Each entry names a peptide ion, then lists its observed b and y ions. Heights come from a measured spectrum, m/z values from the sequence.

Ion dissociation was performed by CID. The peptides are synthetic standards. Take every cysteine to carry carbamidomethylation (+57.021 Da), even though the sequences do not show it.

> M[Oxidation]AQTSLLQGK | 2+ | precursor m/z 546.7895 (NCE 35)
• 204.134, 27 <y2>
• 219.080, 27 <b2>
• 323.200, 1 <y6++>
• 332.193, 42 <y3>
• 347.138, 41 <b3>
• 437.753, 12 <y8++>
• 445.277, 39 <y4>
• 448.186, 21 <b4>
• 473.272, 1 <y9++>
• 535.218, 8 <b5>
• 558.361, 19 <y5>
• 645.393, 46 <y6>
• 648.302, 12 <b6>
• 746.441, 100 <y7>
• 761.386, 27 <b7>
• 874.499, 70 <y8>
• 889.445, 39 <b8>
• 945.536, 11 <y9>
• 946.466, 9 <b9>

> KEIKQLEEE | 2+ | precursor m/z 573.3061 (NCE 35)
• 250.166, 1 <b4++>
• 258.145, 13 <b2>
• 277.103, 14 <y2>
• 314.195, 1 <b5++>
• 371.229, 42 <b3>
• 388.195, 12 <y6++>
• 406.146, 6 <y3>
• 435.258, 7 <b7++>
• 444.737, 3 <y7++>
• 499.324, 100 <b4>
• 499.779, 100 <b8++>
• 509.259, 11 <y8++>
• 519.230, 14 <y4>
• 627.382, 14 <b5>
• 647.288, 18 <y5>
• 740.466, 37 <b6>
• 775.383, 40 <y6>
• 869.509, 84 <b7>
• 888.467, 66 <y7>
• 998.552, 20 <b8>
• 1017.510, 92 <y8>

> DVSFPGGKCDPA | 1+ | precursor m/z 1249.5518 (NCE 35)
• 449.203, 1 <b4>
• 462.165, 1 <y4>
• 546.256, 1 <b5>
• 590.260, 2 <y5>
• 603.277, 1 <b6>
• 647.282, 3 <y6>
• 660.299, 1 <b7>
• 704.303, 2 <y7>
• 788.394, 2 <b8>
• 801.356, 50 <y8>
• 948.424, 26 <y9>
• 1035.456, 12 <y10>
• 1063.451, 100 <b10>
• 1134.525, 18 <y11>
• 1160.504, 2 <b11>

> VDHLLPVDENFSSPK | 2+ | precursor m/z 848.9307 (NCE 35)
• 244.166, 1 <y2>
• 331.198, 1 <y3>
• 352.162, 6 <b3>
• 418.230, 1 <y4>
• 445.243, 1 <b8++>
• 462.209, 1 <y8++>
• 465.246, 12 <b4>
• 560.269, 7 <y10++>
• 565.298, 1 <y5>
• 578.330, 37 <b5>
• 640.320, 1 <b11++>
• 673.354, 1 <y12++>
• 675.382, 1 <b6>
• 679.341, 2 <y6>
• 727.352, 1 <b13++>
• 741.883, 17 <y13++>
• 774.451, 2 <b7>
• 799.396, 6 <y14++>
• 808.384, 6 <y7>
• 889.478, 3 <b8>
• 923.411, 2 <y8>
• 1018.520, 1 <b9>
• 1022.479, 1 <y9>
• 1119.532, 100 <y10>
• 1132.563, 1 <b10>
• 1232.616, 22 <y11>
• 1279.632, 1 <b11>
• 1345.700, 7 <y12>
• 1366.664, 1 <b12>
• 1453.696, 2 <b13>
• 1482.759, 3 <y13>
• 1550.749, 2 <b14>
• 1597.786, 1 <y14>

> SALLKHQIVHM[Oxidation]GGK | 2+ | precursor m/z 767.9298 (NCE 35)
• 261.156, 12 <y3>
• 272.160, 2 <b3>
• 379.205, 10 <y7++>
• 385.245, 18 <b4>
• 408.191, 4 <y4>
• 443.234, 6 <y8++>
• 446.274, 5 <b8++>
• 513.340, 4 <b5>
• 545.250, 6 <y5>
• 564.338, 4 <b10++>
• 632.353, 100 <y11++>
• 644.318, 26 <y6>
• 650.398, 10 <b6>
• 666.366, 15 <b12++>
• 688.895, 15 <y12++>
• 694.877, 21 <b13++>
• 724.414, 72 <y13++>
• 757.403, 23 <y7>
• 778.457, 4 <b7>
• 885.461, 9 <y8>
• 891.541, 48 <b8>
• 990.609, 5 <b9>
• 1022.520, 8 <y9>
• 1127.668, 3 <b10>
• 1150.615, 19 <y10>
• 1263.699, 2 <y11>
• 1274.704, 8 <b11>
• 1331.725, 3 <b12>
• 1376.783, 1 <y12>
• 1388.747, 13 <b13>